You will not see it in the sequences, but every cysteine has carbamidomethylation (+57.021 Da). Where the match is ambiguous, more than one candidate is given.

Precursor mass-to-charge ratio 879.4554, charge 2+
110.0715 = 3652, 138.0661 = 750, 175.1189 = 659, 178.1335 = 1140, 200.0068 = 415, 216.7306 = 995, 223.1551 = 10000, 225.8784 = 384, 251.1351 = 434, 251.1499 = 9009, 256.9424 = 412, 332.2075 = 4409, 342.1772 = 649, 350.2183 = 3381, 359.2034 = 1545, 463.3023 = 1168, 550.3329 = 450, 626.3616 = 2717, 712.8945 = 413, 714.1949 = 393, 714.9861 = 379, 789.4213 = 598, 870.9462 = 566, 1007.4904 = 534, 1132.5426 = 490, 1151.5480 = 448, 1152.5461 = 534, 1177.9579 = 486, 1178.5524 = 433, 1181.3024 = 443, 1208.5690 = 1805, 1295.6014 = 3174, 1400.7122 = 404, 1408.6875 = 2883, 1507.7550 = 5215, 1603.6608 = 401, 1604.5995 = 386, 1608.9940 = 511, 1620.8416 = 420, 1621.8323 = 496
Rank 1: HIVLSGGSSMYPGLPSR
Chance of being right: 99%
Modified residues: none; Monoisotopic mass: 1756.8930 Da; Cleavages seen: 11 of 16; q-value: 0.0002; Source protein: Actin actin-like protein (A0A0F7SJY3); Protein positions: 340-356; Taxon: Phaffia rhodozyma; Precursor neutral mass: 1756.896 Da; Stretches of unproven order: G7-S8, S9-M10, P12-L14, P15-S16
Marked peaks: 223.1551 -> a2 | 251.1499 -> b2 | 1507.7550 -> y15 | 332.2075 -> b3-H2O | 110.0715 -> imm. H | 350.2183 -> b3 | 1295.6014 -> y13 | 1408.6875 -> y14 | 626.3616 -> y6 | 1208.5690 -> y12 | 359.2034 -> y3 | 463.3023 -> b4 | 175.1189 -> y1 | 342.1772 -> y3-NH3 | 789.4213 -> y7 | 870.9462 -> parent-NH3++ | 1007.4904 -> y9 | 1152.5461 -> y11 M+1 | 1621.8323 -> y16 M+1 | 1132.5426 -> b11 | 550.3329 -> b5 | 1151.5480 -> y11 | 1620.8416 -> y16

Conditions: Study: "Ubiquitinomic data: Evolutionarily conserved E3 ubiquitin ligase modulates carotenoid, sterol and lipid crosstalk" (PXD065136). In terms of species, the sample is from Phaffia rhodozyma. Conditions of this sample: strain: CBS 6938; material: cells; time: 12 h culture; extract: K-ε-GG ubiquitin remnant peptide enrichment. The peptides result from digestion with trypsin. These are HCD spectra acquired on Q Exactive HF-X.